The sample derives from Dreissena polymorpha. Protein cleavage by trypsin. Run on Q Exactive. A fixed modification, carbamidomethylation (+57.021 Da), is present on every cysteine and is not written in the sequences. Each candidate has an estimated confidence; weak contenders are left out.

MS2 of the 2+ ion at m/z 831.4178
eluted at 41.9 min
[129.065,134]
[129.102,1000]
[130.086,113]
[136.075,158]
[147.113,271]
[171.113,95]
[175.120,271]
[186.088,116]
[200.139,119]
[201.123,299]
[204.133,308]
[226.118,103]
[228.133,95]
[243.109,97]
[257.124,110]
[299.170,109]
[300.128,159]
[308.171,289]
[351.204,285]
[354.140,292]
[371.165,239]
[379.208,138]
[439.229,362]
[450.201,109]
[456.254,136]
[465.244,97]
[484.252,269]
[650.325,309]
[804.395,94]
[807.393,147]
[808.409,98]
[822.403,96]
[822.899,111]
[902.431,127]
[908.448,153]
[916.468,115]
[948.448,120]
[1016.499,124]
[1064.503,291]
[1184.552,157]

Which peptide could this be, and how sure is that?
{"IGHAVFETPTAYNGGK": "almost certain, 99%"}

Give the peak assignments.
129.102 -> y1-H2O | 130.086 -> y1-NH3 | 136.075 -> Imm-Y | 147.113 -> y1 | 171.113 -> b2 | 204.133 -> y2 | 308.171 -> b3 | 379.208 -> b4 | 450.201 -> internal TAYN | 807.393 -> y8 | 822.403 -> precursor-H2O++ | 822.899 -> precursor-NH3++ | 908.448 -> y9 | 1184.552 -> y11
Probable co-eluting peptide: AGQNIIGLQM[+15.9949]GSNKGASQAGQNFGK, 3+, precursor 831.42. Ions: 129.065 -> b2 | 257.124 -> b3 | 351.204 -> y3 | 371.165 -> b4 | 465.244 -> y4 | 484.252 -> b5 | 650.325 -> y6